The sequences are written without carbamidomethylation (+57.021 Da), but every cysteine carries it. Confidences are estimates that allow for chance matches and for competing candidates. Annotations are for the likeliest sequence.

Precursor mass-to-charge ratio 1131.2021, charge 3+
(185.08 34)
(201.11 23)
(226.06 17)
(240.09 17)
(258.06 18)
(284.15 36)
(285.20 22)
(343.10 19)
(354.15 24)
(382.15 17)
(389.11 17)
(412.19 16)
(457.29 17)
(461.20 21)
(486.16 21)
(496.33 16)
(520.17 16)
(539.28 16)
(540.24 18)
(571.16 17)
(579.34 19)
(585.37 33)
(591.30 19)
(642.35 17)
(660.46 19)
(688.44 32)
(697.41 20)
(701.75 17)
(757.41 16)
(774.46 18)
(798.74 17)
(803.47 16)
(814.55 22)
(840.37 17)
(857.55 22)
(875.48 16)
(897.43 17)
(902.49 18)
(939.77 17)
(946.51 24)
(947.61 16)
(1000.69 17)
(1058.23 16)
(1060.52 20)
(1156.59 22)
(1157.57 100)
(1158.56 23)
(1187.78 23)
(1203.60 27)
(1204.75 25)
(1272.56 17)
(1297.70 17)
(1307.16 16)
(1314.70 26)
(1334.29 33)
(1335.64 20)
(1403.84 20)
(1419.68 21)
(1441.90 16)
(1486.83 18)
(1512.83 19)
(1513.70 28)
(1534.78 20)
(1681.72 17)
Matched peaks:
185.08	y1
201.11	a2
389.11	y3
486.16	b4
579.34	y10(2+)
585.37	b5
688.44	y6
803.47	y7
1060.52	y9
1157.57	y10
1158.56	y10 iso1
1272.56	y11
1419.68	y12
1534.78	y13
1681.72	y14
First choice: DIEQVPQQPTYVQALFDFDPQEDGELGFR(+10) - strong
Mods: a heavy SILAC label on R29
Molecular formula: C146[13C]6H221N33[15N]4O51
Calculated mass: 3390.5920 Da
Mass error: -2.2 ppm
Explained intensity: 30%
Cleavages seen: 12 of 28
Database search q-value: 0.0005
Species: Homo sapiens
Observed mass: 3390.584 Da

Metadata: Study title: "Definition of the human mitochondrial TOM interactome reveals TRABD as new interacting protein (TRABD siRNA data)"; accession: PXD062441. The biological source of the sample is Homo sapiens. The sample: strain: HEK293 Flp-In T-REx; material: whole cell lysate; medium: SILAC DMEM high glucose with 10% dialyzed FBS; time: 72 h after siRNA transfection; silac mix: TRABD siRNA versus non-targeting siRNA. Proteins were proteolysed with trypsin. Fragmentation: HCD; instrument: Orbitrap Ascend. MS2 resolution: low (0.5 m/z tolerance).